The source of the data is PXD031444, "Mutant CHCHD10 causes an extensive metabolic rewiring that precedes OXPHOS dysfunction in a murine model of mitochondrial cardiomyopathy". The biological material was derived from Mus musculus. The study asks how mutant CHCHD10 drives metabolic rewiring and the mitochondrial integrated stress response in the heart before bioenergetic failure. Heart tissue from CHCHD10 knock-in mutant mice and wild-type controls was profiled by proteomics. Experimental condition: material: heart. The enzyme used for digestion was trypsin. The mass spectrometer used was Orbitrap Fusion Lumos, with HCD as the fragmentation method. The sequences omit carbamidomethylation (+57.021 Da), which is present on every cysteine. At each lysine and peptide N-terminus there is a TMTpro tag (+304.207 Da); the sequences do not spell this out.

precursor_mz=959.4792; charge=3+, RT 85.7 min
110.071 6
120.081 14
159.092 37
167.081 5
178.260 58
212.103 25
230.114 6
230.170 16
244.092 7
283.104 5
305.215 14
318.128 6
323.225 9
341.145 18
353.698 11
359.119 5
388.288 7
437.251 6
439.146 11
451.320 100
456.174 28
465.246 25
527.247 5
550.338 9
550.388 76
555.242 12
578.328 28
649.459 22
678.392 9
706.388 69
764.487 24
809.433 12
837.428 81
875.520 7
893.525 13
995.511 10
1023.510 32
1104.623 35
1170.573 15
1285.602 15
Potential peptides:
1. CIQMWFDSTQGNPNEDVVK [99%]
Mods: only the fixed ones
Chemical formula: C113[13C]14H196N28[15N]4O39S2
Mass error: +1.0 ppm
Matched intensity: 85%
Bonds covered: 13 of 18
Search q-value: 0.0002
From protein: Folate receptor beta (Folr2, Q05685)
Location: 201-219
Neutral mass: 2875.416 Da
Order not fixed by the main ion series: S8-N12, P13-N14
Ions assigned: 120.081 F immonium; 159.092 W immonium; 212.103 NP internal; 230.114 TQ internal; 244.092 NE internal; 305.215 whole tag; 318.128 MW internal; 341.145 PNE internal; 359.119 NED internal; 437.251 a1; 451.320 y1; 456.174 PNED internal; 465.246 b1; 550.338 a2; 550.388 y2; 555.242 PNEDV internal; 578.328 b2; 649.459 y3; 678.392 a3; 706.388 b3; 764.487 y4; 809.433 a4; 837.428 b4; 875.520 y5-H2O; 893.525 y5; 995.511 a5; 1023.510 b5; 1104.623 y7; 1170.573 b6; 1285.602 b7